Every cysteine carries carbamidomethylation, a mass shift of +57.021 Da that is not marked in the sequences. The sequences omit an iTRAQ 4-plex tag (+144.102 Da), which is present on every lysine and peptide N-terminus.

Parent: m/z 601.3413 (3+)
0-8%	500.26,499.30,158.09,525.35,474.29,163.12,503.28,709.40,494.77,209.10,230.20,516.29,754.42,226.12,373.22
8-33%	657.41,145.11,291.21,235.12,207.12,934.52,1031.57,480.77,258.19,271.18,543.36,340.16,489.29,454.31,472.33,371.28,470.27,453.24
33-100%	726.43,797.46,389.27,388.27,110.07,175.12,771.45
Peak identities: 726.43 (y6); 797.46 (y7); 110.07 (H immonium); 175.12 (y1); 771.45 (b6); 657.41 (b5); 145.11 (intact tag); 235.12 (int PH); 207.12 (int PH-CO); 934.52 (y8); 1031.57 (y9); 258.19 (b1); 543.36 (b4); 340.16 (int PQN); 454.31 (b3-H2O); 472.33 (b3); 371.28 (b2); 453.24 (int PQNI); 158.09 (y1-NH3); 525.35 (b4-H2O); 503.28 (b8^2+); 709.40 (y6-NH3); 494.77 (b8-NH3^2+); 209.10 (int HA); 230.20 (a1); 516.29 (y9^2+); 754.42 (b6-NH3); 226.12 (int PQ)
Best hit: ILTANNPHAPQNIVR, near certain
Mods: only the fixed ones; Molecular formula: C76[13C]3H132N25[15N]O22; Matched intensity: 73%; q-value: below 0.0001; Source protein: Dynein axonemal intermediate chain 1 (Dnai1, Q8C0M8); Precursor neutral mass: 1801.002 Da

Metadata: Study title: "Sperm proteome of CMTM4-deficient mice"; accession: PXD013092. The sample is from Mus musculus. Experimental condition: material: sperm; itraq mix: Cmtm4 knockout and wild type. Digestion protease: trypsin. MS instrument: Q Exactive.